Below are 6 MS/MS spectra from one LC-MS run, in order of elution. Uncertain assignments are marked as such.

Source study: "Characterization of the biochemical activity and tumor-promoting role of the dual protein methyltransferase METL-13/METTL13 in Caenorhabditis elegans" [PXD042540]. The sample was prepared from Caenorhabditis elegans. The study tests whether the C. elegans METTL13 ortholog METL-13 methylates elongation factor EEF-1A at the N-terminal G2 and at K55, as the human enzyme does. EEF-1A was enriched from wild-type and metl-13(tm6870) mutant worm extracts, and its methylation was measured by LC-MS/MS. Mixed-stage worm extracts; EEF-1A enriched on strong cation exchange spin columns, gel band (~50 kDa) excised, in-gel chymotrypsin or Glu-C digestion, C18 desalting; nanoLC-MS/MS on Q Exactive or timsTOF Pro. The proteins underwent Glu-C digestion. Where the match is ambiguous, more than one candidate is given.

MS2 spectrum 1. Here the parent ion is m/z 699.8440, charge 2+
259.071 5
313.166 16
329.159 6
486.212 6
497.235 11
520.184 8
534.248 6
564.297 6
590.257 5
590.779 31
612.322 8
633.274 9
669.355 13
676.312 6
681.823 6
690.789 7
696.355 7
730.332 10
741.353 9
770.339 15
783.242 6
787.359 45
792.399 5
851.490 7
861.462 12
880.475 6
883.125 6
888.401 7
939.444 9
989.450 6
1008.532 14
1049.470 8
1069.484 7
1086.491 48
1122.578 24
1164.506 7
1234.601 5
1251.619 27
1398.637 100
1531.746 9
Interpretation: AIQPTTGPLENEE
Confidence: high
Modifications: none | Precursor mass error: +4.3 ppm | Source protein: Splicing factor U2AF 65 kDa subunit (uaf-1, P90978) | Species: Caenorhabditis elegans | Observed mass: 1397.673 Da | Order not shown by the fragments: A1-Q3
Annotation: y4 = 520.184, y5 = 633.274, b7 = 669.355, y6 = 730.332, y7 = 787.359, y8 = 888.401, y9 = 989.450, b10 = 1008.532, y10-NH3 = 1069.484, y10 = 1086.491, b11 = 1122.578, b12-NH3 = 1234.601, b12 = 1251.619

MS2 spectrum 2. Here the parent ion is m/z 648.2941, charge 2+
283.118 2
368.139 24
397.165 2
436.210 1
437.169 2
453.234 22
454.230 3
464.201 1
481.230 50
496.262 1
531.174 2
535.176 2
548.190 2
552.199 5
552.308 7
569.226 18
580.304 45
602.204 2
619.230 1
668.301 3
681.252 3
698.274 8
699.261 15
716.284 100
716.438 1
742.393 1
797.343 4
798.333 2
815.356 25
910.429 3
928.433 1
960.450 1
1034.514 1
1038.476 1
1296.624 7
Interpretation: [-17.0265]-QQQIVPANNGDE
Confidence: fairly high
Modifications: cyclisation to pyroglutamate on the N-terminus | Precursor mass error: -4.1 ppm | Source protein: ATP-dependent RNA helicase cgh-1 (cgh-1, Q95YF3) | Species: Caenorhabditis elegans | Observed mass: 1294.574 Da | Order not shown by the fragments: Q1-Q3, N8-E12
Annotation: y5-NH3 = 531.174, y5 = 548.190, a5 = 552.308, internal PANNGD = 569.226, b5 = 580.304, y6-NH3 = 602.204, y6 = 619.230, y7-H2O = 698.274, y7-NH3 = 699.261, y7 = 716.284, y8-H2O = 797.343, y8-NH3 = 798.333, y8 = 815.356, y9-H2O = 910.429, y9 = 928.433, y10-H2O = 1038.476

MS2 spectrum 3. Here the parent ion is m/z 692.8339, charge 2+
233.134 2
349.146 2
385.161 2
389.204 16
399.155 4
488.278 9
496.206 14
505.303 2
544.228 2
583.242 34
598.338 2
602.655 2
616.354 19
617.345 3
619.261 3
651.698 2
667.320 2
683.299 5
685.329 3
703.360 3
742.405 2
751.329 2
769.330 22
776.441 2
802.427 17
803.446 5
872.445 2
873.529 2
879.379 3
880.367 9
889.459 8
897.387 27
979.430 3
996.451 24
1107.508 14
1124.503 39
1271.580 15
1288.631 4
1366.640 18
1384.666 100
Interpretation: IFQVQWSPHNE
Confidence: high
Modifications: none | Precursor mass error: -2.8 ppm | Source protein: Probable histone-binding protein lin-53 (lin-53, P90916) | Species: Caenorhabditis elegans | Observed mass: 1383.653 Da | Order not shown by the fragments: H9-E11
Annotation: y6^2 = 385.161, y3 = 399.155, b4 = 488.278, y4 = 496.206, y5 = 583.242, b5-H2O = 598.338, b5 = 616.354, y6-H2O = 751.329, y6 = 769.330, b6 = 802.427, b7-NH3 = 872.445, y7-H2O = 879.379, y7-NH3 = 880.367, b7 = 889.459, y7 = 897.387, y8-NH3 = 979.430, y8 = 996.451, y9 = 1124.503, y10 = 1271.580, parent = 1384.666

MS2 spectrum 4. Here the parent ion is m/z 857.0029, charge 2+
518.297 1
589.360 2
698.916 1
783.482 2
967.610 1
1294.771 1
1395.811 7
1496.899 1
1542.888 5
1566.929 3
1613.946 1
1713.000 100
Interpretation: VAFPIAGKSPKVVSLAE
Confidence: fairly high
Modifications: none | Precursor mass error: +2.3 ppm | Source protein: Acetyl-CoA hydrolase (acer-1, Q18599) | Species: Caenorhabditis elegans | Observed mass: 1711.991 Da | Order not shown by the fragments: P4-V13, S14-A16
Annotation: b12-H2O^2 = 589.360, b16^2 = 783.482, b13 = 1294.771, y14 = 1395.811, y15 = 1542.888, y16 = 1613.946, parent = 1713.000

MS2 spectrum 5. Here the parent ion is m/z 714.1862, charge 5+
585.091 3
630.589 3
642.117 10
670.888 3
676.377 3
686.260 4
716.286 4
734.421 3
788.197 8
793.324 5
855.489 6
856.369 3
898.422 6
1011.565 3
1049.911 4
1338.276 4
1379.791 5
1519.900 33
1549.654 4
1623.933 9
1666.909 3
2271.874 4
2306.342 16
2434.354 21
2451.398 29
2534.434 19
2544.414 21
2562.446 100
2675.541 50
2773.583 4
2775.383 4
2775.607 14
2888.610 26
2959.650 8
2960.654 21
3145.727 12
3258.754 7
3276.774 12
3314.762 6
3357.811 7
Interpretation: LRTRIEPIPKTVDPKLYVADQQLVDAADETTA
Confidence: low
Observed mass: 3565.895 Da
Annotation: y8 = 793.324, b23^2 = 1338.276, b13 = 1519.900, b20 = 2306.342, b21 = 2434.354, b22-H2O = 2544.414, b22 = 2562.446, b23 = 2675.541, b26 = 2960.654, b29-NH3 = 3258.754

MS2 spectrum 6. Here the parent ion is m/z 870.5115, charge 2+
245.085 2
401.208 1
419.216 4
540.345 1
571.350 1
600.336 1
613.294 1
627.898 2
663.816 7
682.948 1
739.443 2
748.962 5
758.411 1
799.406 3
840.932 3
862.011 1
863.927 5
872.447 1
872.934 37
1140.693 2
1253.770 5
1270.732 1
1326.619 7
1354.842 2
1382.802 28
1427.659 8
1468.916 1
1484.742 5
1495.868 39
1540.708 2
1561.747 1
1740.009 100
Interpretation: LKSKVDSVVAILEIPE
Confidence: low
Observed mass: 1739.008 Da
Annotation: b14-H2O^2 = 739.443, parent-NH3^2 = 862.011, b11 = 1140.693, b12 = 1253.770, b13 = 1382.802, parent = 1740.009